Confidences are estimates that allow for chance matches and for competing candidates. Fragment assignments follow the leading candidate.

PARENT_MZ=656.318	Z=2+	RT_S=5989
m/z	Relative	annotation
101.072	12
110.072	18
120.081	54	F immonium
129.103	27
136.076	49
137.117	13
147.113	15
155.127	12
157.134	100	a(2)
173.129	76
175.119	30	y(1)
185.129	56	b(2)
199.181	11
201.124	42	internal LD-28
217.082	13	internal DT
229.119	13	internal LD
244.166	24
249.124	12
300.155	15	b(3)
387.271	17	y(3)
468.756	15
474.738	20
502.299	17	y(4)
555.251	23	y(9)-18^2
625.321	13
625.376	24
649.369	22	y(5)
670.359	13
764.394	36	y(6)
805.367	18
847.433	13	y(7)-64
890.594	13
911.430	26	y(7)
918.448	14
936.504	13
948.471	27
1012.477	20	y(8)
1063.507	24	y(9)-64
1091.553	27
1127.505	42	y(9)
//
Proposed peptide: ALDTM[Oxidation]N[Deamidated]FDLVR
Chance of being right: 99%
Close rivals: none in contention
Molecular formula: C56H90N14O20S
Bond coverage: 8 of 10
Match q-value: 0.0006
Species: Drosophila melanogaster
Observed mass: 1310.621 Da
Residues whose order the peaks leave open: A1-L2, L9-V10

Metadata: The sample comes from Drosophila melanogaster. Digestion of the proteins employed trypsin. Fragmentation by HCD; spectra measured on Q Exactive Plus.